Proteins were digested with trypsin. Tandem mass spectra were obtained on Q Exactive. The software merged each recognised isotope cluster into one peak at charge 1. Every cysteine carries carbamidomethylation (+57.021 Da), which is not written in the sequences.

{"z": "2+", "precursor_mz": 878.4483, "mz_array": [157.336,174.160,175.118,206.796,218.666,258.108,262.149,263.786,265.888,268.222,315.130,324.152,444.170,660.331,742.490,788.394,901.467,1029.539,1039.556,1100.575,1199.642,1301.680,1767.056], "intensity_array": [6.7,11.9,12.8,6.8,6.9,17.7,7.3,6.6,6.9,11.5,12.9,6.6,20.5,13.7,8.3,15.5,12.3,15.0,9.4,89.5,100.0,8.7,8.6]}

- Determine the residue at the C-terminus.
  The residue is arginine (R).

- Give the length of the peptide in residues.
  Its length is 15 residues.

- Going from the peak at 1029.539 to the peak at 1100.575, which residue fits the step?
  The interval measures 71.036 and matches alanine (A), residue mass 71.037.

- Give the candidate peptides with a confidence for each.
  GEQEIVAQLQNEEIR
Chance of being right: 0.99

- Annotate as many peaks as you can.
  y1 (175.12); internal-EQ (258.11); b3 (315.13); b4 (444.17); y5 (660.33); y6 (788.39); y7 (901.47); y8 (1029.54); y9 (1100.58); y10 (1199.64)